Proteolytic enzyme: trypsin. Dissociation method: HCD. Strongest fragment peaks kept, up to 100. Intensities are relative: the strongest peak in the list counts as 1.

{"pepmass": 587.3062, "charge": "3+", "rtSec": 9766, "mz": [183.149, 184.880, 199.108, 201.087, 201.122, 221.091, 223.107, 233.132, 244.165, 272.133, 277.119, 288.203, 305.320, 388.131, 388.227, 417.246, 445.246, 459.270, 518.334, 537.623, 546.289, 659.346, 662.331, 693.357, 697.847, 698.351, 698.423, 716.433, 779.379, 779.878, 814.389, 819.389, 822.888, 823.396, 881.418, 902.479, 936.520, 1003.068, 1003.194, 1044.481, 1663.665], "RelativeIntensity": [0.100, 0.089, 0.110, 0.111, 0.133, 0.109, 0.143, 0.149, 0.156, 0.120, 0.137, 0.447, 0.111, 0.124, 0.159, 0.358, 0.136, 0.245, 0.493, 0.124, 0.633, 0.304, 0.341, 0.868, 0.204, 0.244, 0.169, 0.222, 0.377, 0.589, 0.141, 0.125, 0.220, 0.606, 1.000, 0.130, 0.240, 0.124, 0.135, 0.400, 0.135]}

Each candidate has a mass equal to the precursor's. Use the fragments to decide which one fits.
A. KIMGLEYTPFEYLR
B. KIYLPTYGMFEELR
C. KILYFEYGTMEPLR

Option B, KIYLPTYGMFEELR.

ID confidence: 0.99
Fragment matches: 199.108 [internal-PT] | 221.091 [internal-YG] | 277.119 [internal-FE] | 288.203 [y2] | 388.227 [b3-NH3] | 417.246 [y3] | 518.334 [b4] | 546.289 [y4] | 693.357 [y5] | 698.423 [b6-H2O] | 716.433 [b6] | 881.418 [y7] | 936.520 [b8] | 1044.481 [y8]